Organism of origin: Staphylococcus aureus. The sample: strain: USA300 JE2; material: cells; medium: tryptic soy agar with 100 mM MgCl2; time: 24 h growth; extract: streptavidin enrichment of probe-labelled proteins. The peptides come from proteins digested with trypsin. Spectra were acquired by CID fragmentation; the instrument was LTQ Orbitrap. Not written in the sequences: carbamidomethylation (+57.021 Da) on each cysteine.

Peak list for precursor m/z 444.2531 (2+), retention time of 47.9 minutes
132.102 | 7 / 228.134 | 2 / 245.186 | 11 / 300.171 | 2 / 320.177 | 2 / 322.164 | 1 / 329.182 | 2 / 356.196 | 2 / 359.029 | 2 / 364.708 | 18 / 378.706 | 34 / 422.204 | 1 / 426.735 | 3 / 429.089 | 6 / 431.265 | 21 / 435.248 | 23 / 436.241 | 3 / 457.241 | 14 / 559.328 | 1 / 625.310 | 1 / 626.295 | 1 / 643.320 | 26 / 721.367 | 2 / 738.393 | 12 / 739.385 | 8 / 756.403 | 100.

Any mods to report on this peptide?
No modifications to list.

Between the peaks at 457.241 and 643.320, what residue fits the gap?
Here the gap is 186.079, a match for tryptophan (W) with its residue mass of 186.079.

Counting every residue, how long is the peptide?
The peptide is 7 residues long.

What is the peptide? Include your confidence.
INTQWLL
Probability correct: 98%

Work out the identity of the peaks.
756.40 (b6), 643.32 (b5), 435.25 (p-H2O 2+), 431.27 (y3), 457.24 (b4), 738.39 (b6-H2O), 245.19 (y2), 132.10 (y1), 300.17 (int(WL)), 228.13 (b2), 329.18 (b3), 625.31 (b5-H2O), 626.30 (b5-NH3), 559.33 (y4)

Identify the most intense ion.
m/z: 756.403 | Ion: b6 | Description: the first 6 residues (INTQWL), charge 1+